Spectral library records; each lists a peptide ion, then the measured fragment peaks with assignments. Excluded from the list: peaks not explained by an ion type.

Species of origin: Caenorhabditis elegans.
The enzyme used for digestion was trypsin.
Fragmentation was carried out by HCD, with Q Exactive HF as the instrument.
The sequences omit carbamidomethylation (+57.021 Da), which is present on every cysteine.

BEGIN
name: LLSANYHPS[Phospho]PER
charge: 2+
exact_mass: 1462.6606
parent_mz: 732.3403
peak_mz | relative abundance [%] | Ion
102.055 | 7 | immonium E
110.071 | 10 | immonium H
136.076 | 8 | immonium Y
175.120 | 18 | y1
199.180 | 48 | a2
227.176 | 28 | b2
401.214 | 37 | y3
567.290 | 100 | y5-H3PO4
570.265 | 11 | y10-H3PO4²⁺
619.252 | 10 | y10²⁺
665.264 | 8 | y5
683.352 | 37 | precursor-H3PO4²⁺
704.351 | 10 | y6-H3PO4
799.408 | 30 | b7
867.418 | 8 | y7-H3PO4
1139.517 | 13 | y10-H3PO4
END
Confidence: 0.99